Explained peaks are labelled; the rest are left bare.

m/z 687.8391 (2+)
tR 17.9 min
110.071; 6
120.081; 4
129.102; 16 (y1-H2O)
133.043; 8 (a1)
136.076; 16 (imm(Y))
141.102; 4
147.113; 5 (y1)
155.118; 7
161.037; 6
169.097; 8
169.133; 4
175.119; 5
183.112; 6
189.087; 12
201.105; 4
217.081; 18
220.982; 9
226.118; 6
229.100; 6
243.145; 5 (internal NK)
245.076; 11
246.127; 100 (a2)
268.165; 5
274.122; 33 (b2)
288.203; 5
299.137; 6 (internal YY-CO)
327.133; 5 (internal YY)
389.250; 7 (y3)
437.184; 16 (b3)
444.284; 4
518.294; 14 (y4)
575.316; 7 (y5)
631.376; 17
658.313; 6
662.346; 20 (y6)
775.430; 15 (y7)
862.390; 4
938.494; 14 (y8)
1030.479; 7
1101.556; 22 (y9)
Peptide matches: {"C(+57.02)IYYISGENKK": 0.99}
Monoisotopic mass: 1373.6649 Da; Bond coverage: 8 of 10; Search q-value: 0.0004; Species: Plasmodium falciparum; Neutral mass: 1373.664 Da; Order not fixed by the main ion series: C1-I2, N9-K10

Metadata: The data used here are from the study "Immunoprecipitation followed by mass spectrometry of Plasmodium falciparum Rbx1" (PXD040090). Sampled organism(s): Plasmodium falciparum 3D7. Sample details: treatment: Myc-Trap immunoprecipitation; extract: anti-Myc immunoprecipitate eluate. The protease used was trypsin. Spectra were acquired by HCD fragmentation; the instrument was Q Exactive HF.